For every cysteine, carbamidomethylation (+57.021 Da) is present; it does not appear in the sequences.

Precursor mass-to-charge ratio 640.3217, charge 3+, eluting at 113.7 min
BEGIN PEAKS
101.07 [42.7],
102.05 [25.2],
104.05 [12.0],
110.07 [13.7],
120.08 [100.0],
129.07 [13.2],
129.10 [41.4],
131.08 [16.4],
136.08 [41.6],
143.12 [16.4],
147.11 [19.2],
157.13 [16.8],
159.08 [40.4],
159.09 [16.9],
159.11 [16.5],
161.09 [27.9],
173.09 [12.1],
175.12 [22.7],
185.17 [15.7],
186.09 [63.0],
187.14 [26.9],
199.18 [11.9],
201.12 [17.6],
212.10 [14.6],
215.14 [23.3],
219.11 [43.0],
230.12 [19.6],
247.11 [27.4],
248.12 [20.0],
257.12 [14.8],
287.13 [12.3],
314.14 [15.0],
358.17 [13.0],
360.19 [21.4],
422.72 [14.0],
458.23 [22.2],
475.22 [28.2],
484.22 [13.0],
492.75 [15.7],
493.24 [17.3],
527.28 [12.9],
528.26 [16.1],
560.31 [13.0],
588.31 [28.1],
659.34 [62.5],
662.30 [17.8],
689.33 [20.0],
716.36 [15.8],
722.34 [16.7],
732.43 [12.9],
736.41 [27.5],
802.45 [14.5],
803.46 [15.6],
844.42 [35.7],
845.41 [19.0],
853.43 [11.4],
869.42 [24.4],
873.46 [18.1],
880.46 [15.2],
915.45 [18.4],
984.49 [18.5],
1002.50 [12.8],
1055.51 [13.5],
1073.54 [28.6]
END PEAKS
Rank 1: M[Oxidation]VLDIAGQASALATQGQSAA (0.99)
Modifications: oxidation on M1
Molecular formula: C79H135N23O30S
Theoretical neutral mass: 1917.9466 Da
Error: -1.7 ppm
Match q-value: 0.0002
Measured neutral mass: 1917.943 Da
Stretches of unproven order: M1-V2, L12-A13, T14-Q17
Peak assignments:
* 101.07 = immonium Q
* 104.05 = immonium M
* 161.09 = y_2
* 219.11 = a_2
* 230.12 = y_3-H2O
* 247.11 = b_2
* 248.12 = y_3
* 257.12 = int(AGQ)
* 287.13 = int(QAS)
* 314.14 = int(QGQ)
* 358.17 = y_4-H2O
* 360.19 = b_3
* 475.22 = b_4
* 560.31 = a_5
* 588.31 = b_5
* 659.34 = b_6
* 662.30 = y_7
* 716.36 = b_7
* 844.42 = b_8
* 915.45 = b_9
* 984.49 = b_10-H2O
* 1002.50 = b_10
* 1055.51 = b_11-H2O
* 1073.54 = b_11

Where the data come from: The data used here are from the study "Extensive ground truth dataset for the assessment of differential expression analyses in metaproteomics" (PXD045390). Proteolysis: trypsin. These are HCD spectra acquired on Orbitrap Exploris 480.